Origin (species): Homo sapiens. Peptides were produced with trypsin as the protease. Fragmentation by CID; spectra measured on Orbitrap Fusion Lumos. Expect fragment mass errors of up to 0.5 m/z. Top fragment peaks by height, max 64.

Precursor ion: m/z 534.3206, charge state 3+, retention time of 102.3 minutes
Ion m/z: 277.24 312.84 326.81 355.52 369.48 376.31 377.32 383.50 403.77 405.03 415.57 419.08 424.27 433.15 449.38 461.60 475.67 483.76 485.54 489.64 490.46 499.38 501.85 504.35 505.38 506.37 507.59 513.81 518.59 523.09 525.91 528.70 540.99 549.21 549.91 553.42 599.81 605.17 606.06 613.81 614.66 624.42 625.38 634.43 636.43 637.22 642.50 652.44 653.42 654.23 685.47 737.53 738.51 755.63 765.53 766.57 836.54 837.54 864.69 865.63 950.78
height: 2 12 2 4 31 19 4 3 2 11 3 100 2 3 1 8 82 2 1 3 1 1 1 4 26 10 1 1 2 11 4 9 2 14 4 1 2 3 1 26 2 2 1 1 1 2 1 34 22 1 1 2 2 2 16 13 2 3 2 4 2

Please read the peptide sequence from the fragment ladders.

A neutral mass of 1599.940 Da follows from the precursor at m/z 534.3206 with charge 3+.

Stepping through the y ions from the C-terminus, beginning from water plus a proton (19.018):
y1 376.31: +357.29 = K(+229.16)
y2 505.38: +129.07 = E
y3 652.44: +147.06 = F
y4 765.53: +113.09 = L/I
y5 864.69: +99.16 = V
What is left from the last y ion to MH+: 736.26 = an unresolved gap

b series, read from the N-terminus, beginning at a proton (1.007):
b? 624.42: +623.41 = an unresolved gap
b? 737.53: +113.11 = L/I
b? 836.54: +99.01 = V

Result: <623.41>LVLFEK(+229.16), incomplete where a mass is shown. Any L could be I.

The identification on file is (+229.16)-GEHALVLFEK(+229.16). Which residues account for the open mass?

623.41 = (+229.16)-GEHA (calculated 623.323)
Calculated mass 1599.939 Da; observed 1599.940 Da.

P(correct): 99%
Matched peaks: b3(2+) 277.24, b4(2+) 312.84, b5(2+) 369.48, y1 376.31, y1 isotope 377.32, y4(2+) 383.50, b6(2+) 419.08, b7(2+) 475.67, y6(2+) 489.64, y2 505.38, y2 isotope 506.37, p-18(3+) 528.70, b8(2+) 549.21, b9(2+) 613.81, b4 624.42, y3 652.44, b5 737.53, y4 765.53, b6 836.54, y5 864.69